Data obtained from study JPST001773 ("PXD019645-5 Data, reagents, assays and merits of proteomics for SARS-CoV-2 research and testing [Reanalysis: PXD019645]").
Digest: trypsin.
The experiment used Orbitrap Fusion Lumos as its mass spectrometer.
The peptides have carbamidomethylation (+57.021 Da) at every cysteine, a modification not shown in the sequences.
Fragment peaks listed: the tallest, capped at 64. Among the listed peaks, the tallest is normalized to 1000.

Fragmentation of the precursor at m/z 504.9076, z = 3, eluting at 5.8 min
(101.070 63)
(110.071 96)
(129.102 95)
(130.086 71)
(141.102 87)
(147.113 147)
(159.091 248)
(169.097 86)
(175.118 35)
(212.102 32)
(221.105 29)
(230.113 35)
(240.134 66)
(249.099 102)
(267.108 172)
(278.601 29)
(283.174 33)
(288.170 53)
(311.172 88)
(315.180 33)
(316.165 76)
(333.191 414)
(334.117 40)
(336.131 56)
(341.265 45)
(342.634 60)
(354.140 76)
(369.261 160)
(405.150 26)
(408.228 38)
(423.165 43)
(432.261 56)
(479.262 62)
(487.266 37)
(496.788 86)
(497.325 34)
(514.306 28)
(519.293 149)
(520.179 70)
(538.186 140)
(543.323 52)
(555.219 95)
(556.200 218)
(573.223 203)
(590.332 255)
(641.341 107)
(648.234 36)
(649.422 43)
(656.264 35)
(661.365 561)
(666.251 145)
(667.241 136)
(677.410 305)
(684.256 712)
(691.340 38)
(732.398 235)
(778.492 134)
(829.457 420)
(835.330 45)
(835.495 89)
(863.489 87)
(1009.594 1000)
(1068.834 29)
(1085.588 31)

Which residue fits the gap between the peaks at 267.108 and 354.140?
It works out to 87.032, which fits serine (S) (residue mass 87.032).

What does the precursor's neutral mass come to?
The value is 1511.701 Da, the product of (m/z − 1.00728) and 3.

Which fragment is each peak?
y(1) +K = 147.11; y(2) +W = 333.19; y(3) +V = 432.26; y(4) +S = 519.29; y(5) +A = 590.33; y(6) +A = 661.37; y(7) +A = 732.40; y(8) +P = 829.46; y(9) 2+ +Q = 479.26; b(2) +EH = 267.11; b(3) +S = 354.14; b(5) +SD = 556.20; b(5) 2+ = 278.60; b(6) +Q = 684.26; b(6) 2+ = 342.63; y(1)-H2O = 129.10; y(1)-NH3 = 130.09; y(2)-H2O = 315.18; y(2)-NH3 = 316.17; b(2)-H2O = 249.10; b(3)-H2O = 336.13; b(4)-H2O = 423.17; b(5)-H2O = 538.19; b(6)-H2O = 666.25; b(6)-NH3 = 667.24; b(6)-NH3 2+ = 334.12; b(8)-NH3 = 835.33; a(6) = 656.26; PA-CO internal = 141.10; PA internal = 169.10; AAS-H2O internal = 212.10; AAS internal = 230.11; PAA internal = 240.13; PAAA internal = 311.17; immonium Q = 101.07; immonium H = 110.07; immonium W = 159.09

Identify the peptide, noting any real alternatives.
1. EHSSDQPAAASVWK | very high, 99%

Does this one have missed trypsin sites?
No site was missed.